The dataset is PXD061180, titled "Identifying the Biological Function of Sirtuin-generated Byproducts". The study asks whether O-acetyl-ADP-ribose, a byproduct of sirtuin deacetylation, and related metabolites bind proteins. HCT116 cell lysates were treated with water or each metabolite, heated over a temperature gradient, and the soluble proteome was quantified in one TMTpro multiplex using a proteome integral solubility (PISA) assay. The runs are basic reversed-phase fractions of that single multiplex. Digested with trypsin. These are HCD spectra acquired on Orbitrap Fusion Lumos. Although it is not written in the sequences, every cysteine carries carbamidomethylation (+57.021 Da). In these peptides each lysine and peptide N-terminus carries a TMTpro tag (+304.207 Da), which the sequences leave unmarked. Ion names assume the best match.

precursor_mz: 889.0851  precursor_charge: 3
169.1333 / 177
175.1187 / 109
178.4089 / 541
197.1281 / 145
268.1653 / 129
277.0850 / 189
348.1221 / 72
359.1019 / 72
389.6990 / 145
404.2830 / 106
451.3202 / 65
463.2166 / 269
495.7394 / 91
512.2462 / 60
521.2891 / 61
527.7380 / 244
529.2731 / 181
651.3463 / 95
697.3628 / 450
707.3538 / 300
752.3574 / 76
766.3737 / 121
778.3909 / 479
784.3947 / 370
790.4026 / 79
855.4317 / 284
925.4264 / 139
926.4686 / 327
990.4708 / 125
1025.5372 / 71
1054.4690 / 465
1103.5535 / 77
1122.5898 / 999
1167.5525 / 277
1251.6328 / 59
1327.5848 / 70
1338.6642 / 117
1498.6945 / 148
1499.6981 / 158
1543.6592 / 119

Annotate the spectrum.
y1 175.1187, y5 529.2731, y7 697.3628, y8 784.3947, y9 855.4317, y10 926.4686, y11 1025.5372, y12 1122.5898, y13 1251.6328, y14 1338.6642, y15 1498.6945, b2 521.2891, b4 707.3538, b5 778.3909, b6 925.4264, b7 1054.4690, b8 1167.5525, b9 1327.5848, b11 1543.6592, y5-NH3 512.2462, b7-CH4SO 990.4708, b8-CH4SO 1103.5535, PV-CO internal 169.1333, PV internal 197.1281, PVA internal 268.1653, M(ox)E internal 277.0850, EAM(ox) internal 348.1221, y15 isotope 1499.6981

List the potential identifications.
SEGEAM(ox)EICSEPVAASPAPAGER 0.99

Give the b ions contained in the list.
b2, b4, b5, b6, b7, b8, b9 and b11.

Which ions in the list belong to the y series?
y1, y5, y7, y8, y9, y10, y11, y12, y13, y14 and y15.

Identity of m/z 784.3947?
The peak at m/z 784.3947 is y8: the last 8 residues (SPAPAGER), charge 1+.

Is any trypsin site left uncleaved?
Count: 0.